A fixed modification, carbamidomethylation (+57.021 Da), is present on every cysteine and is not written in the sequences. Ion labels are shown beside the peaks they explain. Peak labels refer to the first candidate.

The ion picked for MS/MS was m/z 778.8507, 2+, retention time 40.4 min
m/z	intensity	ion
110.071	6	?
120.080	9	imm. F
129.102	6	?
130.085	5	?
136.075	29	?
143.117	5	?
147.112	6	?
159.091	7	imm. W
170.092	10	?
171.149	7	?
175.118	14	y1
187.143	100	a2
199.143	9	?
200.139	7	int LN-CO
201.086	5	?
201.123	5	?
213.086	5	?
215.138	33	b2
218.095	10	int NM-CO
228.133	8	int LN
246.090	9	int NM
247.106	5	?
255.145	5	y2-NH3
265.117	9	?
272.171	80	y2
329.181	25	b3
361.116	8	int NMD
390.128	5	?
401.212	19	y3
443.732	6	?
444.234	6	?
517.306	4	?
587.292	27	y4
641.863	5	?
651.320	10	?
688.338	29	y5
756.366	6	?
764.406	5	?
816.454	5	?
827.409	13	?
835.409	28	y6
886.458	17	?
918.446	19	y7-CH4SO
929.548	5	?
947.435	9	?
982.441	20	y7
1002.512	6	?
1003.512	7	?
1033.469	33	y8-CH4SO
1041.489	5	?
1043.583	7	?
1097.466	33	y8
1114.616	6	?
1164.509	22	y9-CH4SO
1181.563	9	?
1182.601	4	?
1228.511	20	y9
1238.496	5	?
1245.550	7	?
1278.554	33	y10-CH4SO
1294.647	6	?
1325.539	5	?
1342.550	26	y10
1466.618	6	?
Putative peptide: TLNMDM[+15.9949]FTWEPR
P(correct): 0.99
Elemental formula: C68H101N17O21S2
Monoisotopic mass: 1555.6799 Da
Precursor mass error: +4.4 ppm
Explained intensity: 69%
Bonds covered: 10 of 11
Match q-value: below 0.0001
Source protein: EGF-like repeat and discoidin I-like domain-containing protein 3 (EDIL3, A0A8C0Q139)
Location: 343-354
Precursor neutral mass: 1555.687 Da

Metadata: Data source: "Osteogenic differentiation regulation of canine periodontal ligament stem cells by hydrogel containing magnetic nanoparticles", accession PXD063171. Source species: Canis lupus lupus. Conditions of this sample: material: periodontal ligament stem cells. The digest was prepared with trypsin. MS used: Q Exactive.